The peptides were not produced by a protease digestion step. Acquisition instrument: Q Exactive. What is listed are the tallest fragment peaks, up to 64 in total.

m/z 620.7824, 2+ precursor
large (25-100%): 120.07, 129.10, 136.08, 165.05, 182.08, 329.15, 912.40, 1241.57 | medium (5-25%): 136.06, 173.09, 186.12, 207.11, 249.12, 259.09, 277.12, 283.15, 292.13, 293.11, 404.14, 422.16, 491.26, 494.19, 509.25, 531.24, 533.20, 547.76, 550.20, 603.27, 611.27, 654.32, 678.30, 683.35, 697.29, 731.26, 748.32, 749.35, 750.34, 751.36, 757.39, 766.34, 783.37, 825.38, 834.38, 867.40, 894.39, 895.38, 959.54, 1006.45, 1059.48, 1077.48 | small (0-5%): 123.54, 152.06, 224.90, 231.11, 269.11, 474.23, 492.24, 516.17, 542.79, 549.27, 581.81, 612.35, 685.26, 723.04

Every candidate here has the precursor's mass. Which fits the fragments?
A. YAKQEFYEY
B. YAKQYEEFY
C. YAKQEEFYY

Choice B, YAKQYEEFY. Matched fragment ions of the b and y series: 5 for A, 9 for B and 6 for C.

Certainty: 0.99
Ion assignments: [(182.08, "y(1)"), (329.15, "y(2)"), (1006.45, "y(7)"), (1077.48, "y(8)"), (491.26, "b(4)"), (654.32, "b(5)"), (783.37, "b(6)"), (912.40, "b(7)"), (1059.48, "b(8)"), (474.23, "b(4)-NH3"), (766.34, "b(6)-NH3"), (894.39, "b(7)-H2O"), (895.38, "b(7)-NH3"), (207.11, "a(2)"), (249.12, "int(EF-CO)"), (259.09, "int(EE)"), (277.12, "int(EF)"), (292.13, "int(QY)"), (293.11, "int(YE)"), (404.14, "int(YEE-H2O)"), (422.16, "int(YEE)"), (136.08, "imm Y")]